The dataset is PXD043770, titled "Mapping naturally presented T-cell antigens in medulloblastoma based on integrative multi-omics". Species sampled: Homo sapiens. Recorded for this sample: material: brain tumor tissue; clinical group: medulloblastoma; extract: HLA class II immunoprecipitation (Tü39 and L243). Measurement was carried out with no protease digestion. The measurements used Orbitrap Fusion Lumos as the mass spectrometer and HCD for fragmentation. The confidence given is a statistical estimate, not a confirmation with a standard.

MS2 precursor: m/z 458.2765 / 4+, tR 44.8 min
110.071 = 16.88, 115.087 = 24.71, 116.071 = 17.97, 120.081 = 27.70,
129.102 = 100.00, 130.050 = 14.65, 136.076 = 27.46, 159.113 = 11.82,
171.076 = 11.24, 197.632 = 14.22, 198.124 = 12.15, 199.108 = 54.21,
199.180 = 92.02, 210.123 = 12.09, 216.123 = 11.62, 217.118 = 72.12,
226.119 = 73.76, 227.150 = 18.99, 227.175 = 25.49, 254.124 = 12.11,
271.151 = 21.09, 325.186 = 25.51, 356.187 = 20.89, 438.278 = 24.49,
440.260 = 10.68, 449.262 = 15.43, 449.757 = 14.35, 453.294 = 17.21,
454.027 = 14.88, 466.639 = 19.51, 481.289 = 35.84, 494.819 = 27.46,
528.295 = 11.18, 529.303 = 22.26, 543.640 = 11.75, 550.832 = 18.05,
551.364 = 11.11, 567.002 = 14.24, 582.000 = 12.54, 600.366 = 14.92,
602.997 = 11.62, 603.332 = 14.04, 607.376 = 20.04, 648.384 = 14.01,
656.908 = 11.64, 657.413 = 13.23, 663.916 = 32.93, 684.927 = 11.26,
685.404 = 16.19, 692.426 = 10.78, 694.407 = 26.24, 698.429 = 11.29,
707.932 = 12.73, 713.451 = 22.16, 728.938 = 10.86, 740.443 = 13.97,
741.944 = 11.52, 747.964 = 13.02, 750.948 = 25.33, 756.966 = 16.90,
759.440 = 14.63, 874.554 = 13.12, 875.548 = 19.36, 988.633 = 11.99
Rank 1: LLVRYTKKVPQVSTPT [90%]
Modifications: none
Calculated monoisotopic mass: 1829.0775 Da
Precursor mass error: -0.3 ppm
Share of listed intensity explained: 29%
Bond coverage: 7 of 15
Taxon: Homo sapiens
Matched peaks:
199.180	a2+
217.118	y2+
199.108	y2-H2O+
663.916	b11++
136.076	imm Y
325.186	int VPQ
227.175	b2+
713.451	b12++
756.966	b13++
874.554	b7+
747.964	b13-H2O++
551.364	b9++